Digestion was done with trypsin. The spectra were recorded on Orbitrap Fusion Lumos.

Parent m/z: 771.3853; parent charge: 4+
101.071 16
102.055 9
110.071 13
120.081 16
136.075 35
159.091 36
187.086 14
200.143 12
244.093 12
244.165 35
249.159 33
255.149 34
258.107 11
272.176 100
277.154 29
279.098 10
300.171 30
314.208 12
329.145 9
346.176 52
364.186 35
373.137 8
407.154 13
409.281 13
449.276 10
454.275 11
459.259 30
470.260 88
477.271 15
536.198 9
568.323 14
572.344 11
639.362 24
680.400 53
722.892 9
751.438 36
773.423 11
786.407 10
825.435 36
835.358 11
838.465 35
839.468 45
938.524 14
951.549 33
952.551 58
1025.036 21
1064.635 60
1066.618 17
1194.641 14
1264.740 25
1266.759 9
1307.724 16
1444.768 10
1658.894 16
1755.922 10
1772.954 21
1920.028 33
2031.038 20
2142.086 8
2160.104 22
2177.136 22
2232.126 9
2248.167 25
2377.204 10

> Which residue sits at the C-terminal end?
Lysine, K.

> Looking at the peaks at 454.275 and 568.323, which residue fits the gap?
Spacing 114.048 -> asparagine (N), residue mass 114.043.

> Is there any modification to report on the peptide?
No, none.

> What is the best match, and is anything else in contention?
WIYDQEAQEFNITHLQQLWANHAVK, high, 99%

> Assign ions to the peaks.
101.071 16 imm. Q
102.055 9 imm. E
110.071 13 imm. H
120.081 16 imm. F
136.075 35 imm. Y
159.091 36 imm. W
187.086 14 ?
200.143 12 ?
244.093 12 ?
244.165 35 ?
249.159 33 ?
255.149 34 ?
258.107 11 ?
272.176 100 a2+
277.154 29 ?
279.098 10 ?
300.171 30 b2+
314.208 12 ?
329.145 9 internal QEA
346.176 52 ?
364.186 35 ?
373.137 8 internal DQE
407.154 13 internal YDQ
409.281 13 ?
449.276 10 ?
454.275 11 y4+
459.259 30 ?
470.260 88 ?
477.271 15 ?
536.198 9 internal YDQE
568.323 14 y5+
572.344 11 ?
639.362 24 y6+
680.400 53 ?
722.892 9 y12++
751.438 36 ?
773.423 11 y13++
786.407 10 ?
825.435 36 y7+
835.358 11 b6+
838.465 35 ?
839.468 45 ?
938.524 14 y8+
951.549 33 ?
952.551 58 ?
1025.036 21 y17++
1064.635 60 ?
1066.618 17 ?
1194.641 14 y10+
1264.740 25 ?
1266.759 9 ?
1307.724 16 y11+
1444.768 10 y12+
1658.894 16 y14+
1755.922 10 y15-NH3+
1772.954 21 y15+
1920.028 33 y16+
2031.038 20 y17-H2O+
2142.086 8 ?
2160.104 22 y18-NH3+
2177.136 22 y18+
2232.126 9 ?
2248.167 25 y19+
2377.204 10 y20+

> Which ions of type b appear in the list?
b2 and b6.

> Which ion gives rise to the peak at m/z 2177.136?
m/z 2177.136 is identified as y18+, representing the last 18 residues (QEFNITHLQQLWANHAVK), charge 1+.